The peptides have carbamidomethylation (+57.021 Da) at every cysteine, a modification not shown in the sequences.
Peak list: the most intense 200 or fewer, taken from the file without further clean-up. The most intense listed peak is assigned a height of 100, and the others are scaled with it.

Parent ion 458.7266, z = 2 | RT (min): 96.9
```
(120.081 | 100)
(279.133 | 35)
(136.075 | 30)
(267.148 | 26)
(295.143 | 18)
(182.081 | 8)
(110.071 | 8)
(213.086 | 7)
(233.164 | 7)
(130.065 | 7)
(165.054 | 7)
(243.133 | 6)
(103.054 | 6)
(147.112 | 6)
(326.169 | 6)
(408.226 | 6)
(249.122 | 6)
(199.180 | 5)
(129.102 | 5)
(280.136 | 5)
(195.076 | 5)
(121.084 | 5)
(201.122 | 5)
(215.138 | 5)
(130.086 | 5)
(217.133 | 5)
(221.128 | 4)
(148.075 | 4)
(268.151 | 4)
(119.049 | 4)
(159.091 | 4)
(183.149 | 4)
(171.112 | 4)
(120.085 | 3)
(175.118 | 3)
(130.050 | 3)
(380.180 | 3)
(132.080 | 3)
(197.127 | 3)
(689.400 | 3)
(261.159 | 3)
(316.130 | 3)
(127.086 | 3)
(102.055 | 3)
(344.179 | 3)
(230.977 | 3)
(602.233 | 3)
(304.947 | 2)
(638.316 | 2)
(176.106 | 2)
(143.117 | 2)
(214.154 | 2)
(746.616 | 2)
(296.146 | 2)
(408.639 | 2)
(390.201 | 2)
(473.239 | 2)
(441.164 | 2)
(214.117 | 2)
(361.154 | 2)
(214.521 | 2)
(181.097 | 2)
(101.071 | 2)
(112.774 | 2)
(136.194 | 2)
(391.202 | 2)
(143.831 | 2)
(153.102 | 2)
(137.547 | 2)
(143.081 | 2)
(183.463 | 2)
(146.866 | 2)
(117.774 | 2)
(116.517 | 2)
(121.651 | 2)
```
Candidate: FFLETPY (0.95)
Modified residues: none
Molecular formula: C47H61N7O12
Monoisotopic mass: 915.4378 Da
Matched intensity: 61%
Cleavages seen: 5 of 6
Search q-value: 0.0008
Species: Brugia malayi
Measured neutral mass: 915.439 Da
Assigned peaks:
ion	m/z
y1+	182.081
y2+	279.133
y3+	380.180
b2+	295.143
b3+	408.226
b5+	638.316
a2+	267.148
LE-CO internal	215.138
FL-CO internal	233.164
LE internal	243.133
FL internal	261.159
LET-H2O internal	326.169
LET internal	344.179
FLE internal	390.201
immonium E	102.055
immonium F	120.081
immonium Y	136.075
immonium F isotope	121.084
a2+ isotope	268.151
y2+ isotope	280.136
b2+ isotope	296.146

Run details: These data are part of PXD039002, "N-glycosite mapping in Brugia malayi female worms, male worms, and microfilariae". Source species: Brugia malayi. The sample: material: microfilariae; time: microfilariae; treatment: PNGase F deglycosylation in 18O water; extract: total tryptic peptides (no enrichment). Protease for the digest: trypsin. Instrument = Q Exactive; fragmentation = HCD.